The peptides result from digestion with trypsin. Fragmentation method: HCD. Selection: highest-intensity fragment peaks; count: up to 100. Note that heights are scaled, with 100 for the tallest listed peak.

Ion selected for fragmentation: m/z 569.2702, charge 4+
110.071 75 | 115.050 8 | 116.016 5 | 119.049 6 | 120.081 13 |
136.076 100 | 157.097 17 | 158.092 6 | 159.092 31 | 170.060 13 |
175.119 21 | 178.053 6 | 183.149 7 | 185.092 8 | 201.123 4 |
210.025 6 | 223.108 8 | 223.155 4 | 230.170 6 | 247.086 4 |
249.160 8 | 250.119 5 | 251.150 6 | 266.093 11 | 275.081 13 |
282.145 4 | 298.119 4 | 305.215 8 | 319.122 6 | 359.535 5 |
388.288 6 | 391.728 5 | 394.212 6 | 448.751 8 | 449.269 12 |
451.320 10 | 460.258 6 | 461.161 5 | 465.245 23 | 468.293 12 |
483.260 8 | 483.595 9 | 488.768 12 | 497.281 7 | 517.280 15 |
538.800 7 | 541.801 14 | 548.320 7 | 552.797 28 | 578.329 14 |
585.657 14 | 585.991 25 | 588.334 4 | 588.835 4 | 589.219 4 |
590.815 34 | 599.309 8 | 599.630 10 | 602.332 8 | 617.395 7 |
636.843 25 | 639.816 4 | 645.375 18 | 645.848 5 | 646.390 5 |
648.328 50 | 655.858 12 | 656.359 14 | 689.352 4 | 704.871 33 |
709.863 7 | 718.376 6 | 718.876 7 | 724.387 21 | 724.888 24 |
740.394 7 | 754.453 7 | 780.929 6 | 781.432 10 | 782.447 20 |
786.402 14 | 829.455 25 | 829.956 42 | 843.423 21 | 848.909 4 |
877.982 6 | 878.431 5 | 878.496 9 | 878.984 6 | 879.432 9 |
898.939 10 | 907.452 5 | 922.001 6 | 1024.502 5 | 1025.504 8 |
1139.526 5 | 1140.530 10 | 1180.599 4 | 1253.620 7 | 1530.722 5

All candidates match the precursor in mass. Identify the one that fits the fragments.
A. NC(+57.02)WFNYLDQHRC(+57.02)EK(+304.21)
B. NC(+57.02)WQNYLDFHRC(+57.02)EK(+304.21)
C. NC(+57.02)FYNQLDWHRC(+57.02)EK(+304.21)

(B)
Per candidate, the matched b and y ions number 7 for A, 14 for B and 7 for C.

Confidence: 0.99
Ions assigned:
110.071,H immonium
120.081,F immonium
136.076,Y immonium
159.092,W immonium
247.086,a2
275.081,b2
305.215,whole tag
394.212,y6+++
448.751,y4++
451.320,y1
461.161,b3
517.280,y5++
589.219,b4
590.815,y6++
639.816,y7-NH3++
648.328,y7++
704.871,y8++
740.394,y3
786.402,y9++
843.423,y10++
898.939,y11-NH3++
907.452,y11++